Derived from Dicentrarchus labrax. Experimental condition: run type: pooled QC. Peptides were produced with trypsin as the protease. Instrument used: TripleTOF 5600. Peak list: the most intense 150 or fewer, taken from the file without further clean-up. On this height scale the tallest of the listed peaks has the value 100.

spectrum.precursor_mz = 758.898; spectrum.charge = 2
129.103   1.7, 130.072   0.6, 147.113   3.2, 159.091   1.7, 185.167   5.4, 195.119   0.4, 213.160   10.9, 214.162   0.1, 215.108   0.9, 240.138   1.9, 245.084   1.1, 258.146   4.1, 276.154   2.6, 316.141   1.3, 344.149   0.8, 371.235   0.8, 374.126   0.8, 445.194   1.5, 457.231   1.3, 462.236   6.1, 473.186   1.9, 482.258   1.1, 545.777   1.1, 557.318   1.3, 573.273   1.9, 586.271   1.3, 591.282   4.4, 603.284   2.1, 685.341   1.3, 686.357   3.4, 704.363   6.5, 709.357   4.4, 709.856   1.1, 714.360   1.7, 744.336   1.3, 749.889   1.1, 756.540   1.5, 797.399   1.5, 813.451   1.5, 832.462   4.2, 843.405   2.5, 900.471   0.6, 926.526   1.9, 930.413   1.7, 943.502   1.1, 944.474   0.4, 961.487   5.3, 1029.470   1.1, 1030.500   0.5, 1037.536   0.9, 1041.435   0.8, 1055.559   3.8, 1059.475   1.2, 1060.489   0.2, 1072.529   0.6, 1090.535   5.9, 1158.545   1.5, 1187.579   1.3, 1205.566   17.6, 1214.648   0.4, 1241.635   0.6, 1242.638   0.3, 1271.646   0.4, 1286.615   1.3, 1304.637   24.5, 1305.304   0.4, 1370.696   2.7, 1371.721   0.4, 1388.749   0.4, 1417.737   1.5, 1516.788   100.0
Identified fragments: 1516.788 precursor, 1304.637 y10, 1205.566 y9, 213.160 b2, 704.363 y5, 462.236 y3, 1090.535 y8, 185.167 a2, 961.487 y7, 591.282 y4, 709.357 y11(2+), 832.462 y6, 258.146 y2-18, 1055.559 b9, 686.357 y5-18, 147.113 y1, 1370.696 b11, 276.154 y2, 603.284 y9(2+), 473.186 VDEE internal, 573.273 y4-18, 926.526 b8, 129.103 y1-18, 159.091 imm. W, 813.451 b7, 1417.737 y11, 1286.615 y10-18, 457.231 LVDE internal, 685.341 b6, 1187.579 y9-18, 943.502 y7-18, 545.777 y8(2+), 709.856 y11(2+) iso1, 749.889 precursor-18(2+), 1037.536 b9-18, 344.149 VDE internal, 1072.529 y8-18, 1241.635 b10, 944.474 y7-17, 1242.638 b10 iso1, 214.162 b2 iso1
Rank 1: VLVDEEKLEWEK - 99%
Mods: none
Elemental formula: C69H109N15O23
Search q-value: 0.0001
Residues the ladder does not order: none